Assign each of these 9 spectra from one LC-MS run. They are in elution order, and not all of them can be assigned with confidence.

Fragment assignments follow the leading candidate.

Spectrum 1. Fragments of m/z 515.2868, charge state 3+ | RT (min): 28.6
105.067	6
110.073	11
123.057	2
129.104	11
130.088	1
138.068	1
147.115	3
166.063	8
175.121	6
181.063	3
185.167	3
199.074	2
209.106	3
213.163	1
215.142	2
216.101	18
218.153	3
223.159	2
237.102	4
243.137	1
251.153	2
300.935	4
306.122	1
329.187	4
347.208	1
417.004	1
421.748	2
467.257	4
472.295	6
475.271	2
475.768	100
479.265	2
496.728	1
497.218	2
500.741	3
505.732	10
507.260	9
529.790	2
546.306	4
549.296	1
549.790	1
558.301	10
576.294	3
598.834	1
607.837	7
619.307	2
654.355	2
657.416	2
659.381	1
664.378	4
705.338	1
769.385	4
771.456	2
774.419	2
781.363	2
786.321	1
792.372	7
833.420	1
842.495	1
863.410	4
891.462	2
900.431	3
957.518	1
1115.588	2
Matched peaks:
y1 +R	175.121
y4 +PVT	472.295
y6 +GK	657.416
y7 +N	771.456
y8 +A	842.495
y8++	421.748
y9 +D	957.518
y9++	479.265
y10++ +T	529.790
y11 +G	1115.588
y11++	558.301
y12++ +V	607.837
y13++ +I	664.378
b2 +SQ	216.101
b3 +I	329.187
y11-H2O++	549.296
y11-NH3++	549.790
y12-H2O++	598.834
b2-NH3	199.074
b12-NH3++	576.294
Interpretation: SQIVGTDANGKPVTR selected as M+1 (very high)

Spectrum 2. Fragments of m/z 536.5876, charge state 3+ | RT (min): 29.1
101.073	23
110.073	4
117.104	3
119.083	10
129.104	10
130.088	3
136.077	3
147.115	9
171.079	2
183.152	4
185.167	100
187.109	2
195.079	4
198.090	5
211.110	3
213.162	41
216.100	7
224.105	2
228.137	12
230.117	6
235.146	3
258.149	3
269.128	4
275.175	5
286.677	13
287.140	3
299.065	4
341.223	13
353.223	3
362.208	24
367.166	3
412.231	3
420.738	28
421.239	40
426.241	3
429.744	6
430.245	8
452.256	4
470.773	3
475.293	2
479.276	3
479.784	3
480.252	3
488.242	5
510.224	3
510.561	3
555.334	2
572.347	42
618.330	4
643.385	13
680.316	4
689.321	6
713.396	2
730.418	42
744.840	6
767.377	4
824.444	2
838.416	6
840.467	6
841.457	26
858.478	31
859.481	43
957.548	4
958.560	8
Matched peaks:
y1 +K	147.115
y3 +NT	362.208
y6 +YQN	767.377
y7 +A	838.416
y8++ +H	488.242
y11++ +ESW	689.321
b2 +TQ	230.117
y1-H2O	129.104
y1-NH3	130.088
y11-H2O++	680.316
y12-NH3++	744.840
immonium Q	101.073
immonium H	110.073
immonium Y	136.077
Interpretation: TQESWHAYQNNTK selected as M+1 (high)

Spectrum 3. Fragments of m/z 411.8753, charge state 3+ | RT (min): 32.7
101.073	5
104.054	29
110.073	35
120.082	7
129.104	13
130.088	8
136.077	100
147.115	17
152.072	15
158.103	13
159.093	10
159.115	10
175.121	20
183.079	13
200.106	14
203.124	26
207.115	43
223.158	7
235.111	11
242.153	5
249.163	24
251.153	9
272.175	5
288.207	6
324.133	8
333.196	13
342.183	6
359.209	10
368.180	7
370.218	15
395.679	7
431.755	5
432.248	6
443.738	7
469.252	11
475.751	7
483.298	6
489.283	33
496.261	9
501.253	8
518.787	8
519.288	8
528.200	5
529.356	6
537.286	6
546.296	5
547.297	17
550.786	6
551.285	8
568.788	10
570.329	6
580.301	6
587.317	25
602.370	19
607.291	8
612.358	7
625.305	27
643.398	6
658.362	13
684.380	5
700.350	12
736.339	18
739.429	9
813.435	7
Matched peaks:
y1 +R	175.121
y2 +L	288.207
y4 +SN	489.283
y5 +I	602.370
y6 +H	739.429
y6++	370.218
y7++ +M(+15.99)	443.738
y8++ +D	501.253
y9++ +V	550.786
y8-CH4SO++	469.252
y9-CH4SO++	518.787
a2	203.124
immonium M	104.054
immonium H	110.073
y9-CH4SO++ isotope	519.288
y9++ isotope	551.285
Interpretation: MVDM(+15.99)HISNLR selected as M+2 (very high)

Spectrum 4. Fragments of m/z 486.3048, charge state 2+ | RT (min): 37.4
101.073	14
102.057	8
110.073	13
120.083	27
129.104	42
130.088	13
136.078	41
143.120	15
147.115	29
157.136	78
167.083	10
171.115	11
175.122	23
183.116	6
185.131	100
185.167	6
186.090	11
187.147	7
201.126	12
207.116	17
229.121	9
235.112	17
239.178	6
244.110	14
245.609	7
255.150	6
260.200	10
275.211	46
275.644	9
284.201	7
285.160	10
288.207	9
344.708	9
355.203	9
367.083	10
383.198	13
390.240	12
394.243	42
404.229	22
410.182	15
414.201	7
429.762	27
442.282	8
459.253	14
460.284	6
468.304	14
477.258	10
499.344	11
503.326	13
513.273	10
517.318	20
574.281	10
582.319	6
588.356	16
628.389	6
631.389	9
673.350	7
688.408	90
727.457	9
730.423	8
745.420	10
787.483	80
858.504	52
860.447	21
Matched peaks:
y1 +K	147.115
y2 +K	275.211
y3 +D	390.240
y4 +L	503.326
y5 +Q	631.389
y6 +G	688.408
y6++	344.708
y7 +V	787.483
y7++	394.243
y8++ +A	429.762
b2 +LA	185.131
b3 +V	284.201
y1-H2O	129.104
y1-NH3	130.088
a2	157.136
internal AV-CO	143.120
internal AV	171.115
internal GQ	186.090
internal LD-CO	201.126
internal LD	229.121
internal VGQ	285.160
internal GQLD	414.201
immonium Q	101.073
Interpretation: LAVGQLDKK (very high)

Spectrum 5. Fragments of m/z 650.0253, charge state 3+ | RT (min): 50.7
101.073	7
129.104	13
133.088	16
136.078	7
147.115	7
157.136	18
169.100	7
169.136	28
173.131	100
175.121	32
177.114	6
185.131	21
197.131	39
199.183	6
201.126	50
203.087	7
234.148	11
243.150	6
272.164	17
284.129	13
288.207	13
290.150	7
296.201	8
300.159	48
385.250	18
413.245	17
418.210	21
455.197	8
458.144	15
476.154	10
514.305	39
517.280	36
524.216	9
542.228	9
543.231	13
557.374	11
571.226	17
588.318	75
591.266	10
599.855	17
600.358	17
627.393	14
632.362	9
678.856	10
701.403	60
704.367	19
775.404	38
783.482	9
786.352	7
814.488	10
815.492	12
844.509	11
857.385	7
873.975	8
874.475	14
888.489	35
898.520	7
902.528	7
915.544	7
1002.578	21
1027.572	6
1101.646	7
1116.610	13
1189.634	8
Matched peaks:
y1 +R	175.121
y2 +L	288.207
y4 +PE	514.305
y5 +I	627.393
y7 +GV	783.482
y10 +YEN	1189.634
y15++	873.975
b2 +TV	201.126
b3 +A	272.164
a2	173.131
immonium Y	136.078
y15++ isotope	874.475
Interpretation: TVAMINKYENGVIPELR selected as M+1 (moderate); or TVAMINKYEN(+0.98)GVIPELR (very low)

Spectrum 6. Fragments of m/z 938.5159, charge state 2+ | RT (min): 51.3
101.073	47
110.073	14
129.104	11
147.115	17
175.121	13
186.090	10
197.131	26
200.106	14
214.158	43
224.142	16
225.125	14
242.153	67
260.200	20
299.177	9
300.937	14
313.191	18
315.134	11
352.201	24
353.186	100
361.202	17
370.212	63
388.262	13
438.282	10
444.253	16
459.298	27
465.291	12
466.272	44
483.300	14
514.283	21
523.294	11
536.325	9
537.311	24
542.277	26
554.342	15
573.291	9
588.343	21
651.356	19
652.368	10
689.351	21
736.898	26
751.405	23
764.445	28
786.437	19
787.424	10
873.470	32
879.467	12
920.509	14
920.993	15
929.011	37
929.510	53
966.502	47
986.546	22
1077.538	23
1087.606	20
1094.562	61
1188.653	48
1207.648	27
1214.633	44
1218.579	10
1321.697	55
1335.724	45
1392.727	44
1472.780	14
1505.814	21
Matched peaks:
y1 +K	147.115
y2 +L	260.200
y3 +Q	388.262
y4 +A	459.298
y5 +E	588.343
y6 +Y	751.405
y7 +Q	879.467
y8 +S	966.502
y9 +Q	1094.562
y10 +I	1207.648
y11 +N	1321.697
y12 +A	1392.727
y13 +L	1505.814
b2 +QL	242.153
b3 +Q	370.212
b4 +L	483.300
b5 +A	554.342
y1-H2O	129.104
y9-NH3	1077.538
b2-H2O	224.142
b2-NH3	225.125
b3-H2O	352.201
b3-NH3	353.186
b4-H2O	465.291
b4-NH3	466.272
b5-H2O	536.325
b5-NH3	537.311
b6-NH3	651.356
b7-NH3	764.445
a1	101.073
a2	214.158
precursor-H2O++	929.011
internal AN	186.090
internal AQ	200.106
internal LAN	299.177
internal QLA	313.191
precursor-H2O++ isotope	929.510
Interpretation: QLQLANIQSQYEAQLK selected as M+1 (very high)

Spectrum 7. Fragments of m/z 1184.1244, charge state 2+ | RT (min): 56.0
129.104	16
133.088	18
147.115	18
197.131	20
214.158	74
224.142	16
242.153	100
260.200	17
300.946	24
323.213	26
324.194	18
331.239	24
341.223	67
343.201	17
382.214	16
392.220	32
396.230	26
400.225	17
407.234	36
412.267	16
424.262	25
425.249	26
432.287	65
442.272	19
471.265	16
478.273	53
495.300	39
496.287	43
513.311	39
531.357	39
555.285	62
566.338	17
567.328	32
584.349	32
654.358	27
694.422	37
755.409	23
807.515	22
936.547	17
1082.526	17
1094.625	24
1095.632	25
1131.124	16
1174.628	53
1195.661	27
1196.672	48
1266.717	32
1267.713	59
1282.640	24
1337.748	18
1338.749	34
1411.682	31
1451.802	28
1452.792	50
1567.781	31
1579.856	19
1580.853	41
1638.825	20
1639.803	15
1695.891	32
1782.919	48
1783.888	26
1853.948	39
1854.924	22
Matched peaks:
y1 +K	147.115
y2 +L	260.200
y3 +A	331.239
y4 +T	432.287
y5 +V	531.357
y6 +Y	694.422
y7 +L	807.515
y8 +E	936.547
y10 +SA	1094.625
y12 +AT	1266.717
y13 +A	1337.748
y19	1853.948
b2 +QI	242.153
b3 +V	341.223
b4 +T	442.272
b5 +A	513.311
b6 +A	584.349
y1-H2O	129.104
b2-H2O	224.142
b3-H2O	323.213
b3-NH3	324.194
b4-H2O	424.262
b4-NH3	425.249
b5-H2O	495.300
b5-NH3	496.287
b6-H2O	566.338
b7-NH3	654.358
b12-H2O	1082.526
a2	214.158
precursor-H2O++	1174.628
internal VTAA	343.201
y10 isotope	1095.632
y12 isotope	1267.713
y13 isotope	1338.749
Interpretation: QIVTAASDGAN(+0.98)AATSAELYVTALK selected as M+1 (high)

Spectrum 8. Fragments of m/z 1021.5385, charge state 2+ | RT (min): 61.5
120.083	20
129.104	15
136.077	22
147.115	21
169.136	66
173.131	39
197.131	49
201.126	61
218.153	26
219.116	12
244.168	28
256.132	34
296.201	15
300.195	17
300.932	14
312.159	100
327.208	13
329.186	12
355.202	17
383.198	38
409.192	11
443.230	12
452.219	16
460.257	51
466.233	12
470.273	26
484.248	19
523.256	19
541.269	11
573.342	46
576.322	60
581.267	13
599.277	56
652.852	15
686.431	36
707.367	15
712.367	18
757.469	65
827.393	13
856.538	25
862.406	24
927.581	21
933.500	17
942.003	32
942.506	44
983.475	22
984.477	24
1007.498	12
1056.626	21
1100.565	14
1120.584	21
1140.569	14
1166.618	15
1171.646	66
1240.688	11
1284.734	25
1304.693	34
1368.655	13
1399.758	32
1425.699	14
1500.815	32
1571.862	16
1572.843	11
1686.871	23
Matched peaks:
y1 +K	147.115
y2 +A	218.153
y4 +NQ	460.257
y5 +L	573.342
y6 +L	686.431
y7 +A	757.469
y8 +V	856.538
y9 +A	927.581
y10 +E	1056.626
y11 +D	1171.646
y12 +I	1284.734
y13 +D	1399.758
y14 +T	1500.815
y16 +DA	1686.871
y18++ +PV	942.003
b3 +SAP	256.132
b4 +V	355.202
b6 +DA	541.269
y1-H2O	129.104
y2-NH3	201.126
y3-NH3	329.186
y4-NH3	443.230
b5-H2O	452.219
b6-H2O	523.256
a4	327.208
internal PVD	312.159
internal APVD	383.198
internal PVDAT	484.248
internal PVDATD	599.277
y18++ isotope	942.506
Interpretation: SAPVDATDIDEAVALLNQAK selected as M+1 (very high)

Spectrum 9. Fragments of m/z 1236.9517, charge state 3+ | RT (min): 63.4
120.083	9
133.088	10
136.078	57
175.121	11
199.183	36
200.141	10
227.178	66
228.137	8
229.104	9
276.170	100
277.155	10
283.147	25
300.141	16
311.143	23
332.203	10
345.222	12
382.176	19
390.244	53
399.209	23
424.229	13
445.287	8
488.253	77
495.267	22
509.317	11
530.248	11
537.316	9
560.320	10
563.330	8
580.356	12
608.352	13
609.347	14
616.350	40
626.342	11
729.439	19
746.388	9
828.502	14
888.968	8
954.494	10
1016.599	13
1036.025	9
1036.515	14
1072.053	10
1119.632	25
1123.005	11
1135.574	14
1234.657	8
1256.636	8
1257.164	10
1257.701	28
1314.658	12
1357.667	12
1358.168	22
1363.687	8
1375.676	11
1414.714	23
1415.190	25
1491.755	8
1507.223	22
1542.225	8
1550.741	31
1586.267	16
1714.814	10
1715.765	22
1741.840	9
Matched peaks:
y1 +R	175.121
y2 +T	276.170
y4 +PD	488.253
y5 +K	616.350
y6 +I	729.439
y7 +V	828.502
y10 +GAY	1119.632
y10++	560.320
y11 +D	1234.657
y12 +E	1363.687
y13 +Q	1491.755
y13++	746.388
y16++ +TAL	888.968
y17++ +M	954.494
y18++ +Y	1036.025
y20++ +QA	1135.574
y22++ +EI	1256.636
y24++ +SD	1357.667
y27++ +GQN	1507.223
y28++ +S	1550.741
y29++ +A	1586.267
b2 +LL	227.178
b3 +Y	390.244
b4 +F	537.316
b5 +A	608.352
y28-NH3++	1542.225
a2	199.183
a4	509.317
a5	580.356
internal YF-CO	283.147
internal YF	311.143
internal LYF	424.229
internal LYFA	495.267
immonium F	120.083
immonium Y	136.078
y24++ isotope	1358.168
Interpretation: LLYFASGQNSDEIQAYMTALQEDGAYVIKPDTR selected as M+1 (very high)

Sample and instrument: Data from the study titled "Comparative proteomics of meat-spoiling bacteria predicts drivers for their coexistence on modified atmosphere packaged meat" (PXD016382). Conditions of this sample: material: bacterial cells; medium: meat simulation medium; time: exponential growth phase. Proteins were subjected to digestion with trypsin. Measured on Q Exactive HF-X (HCD).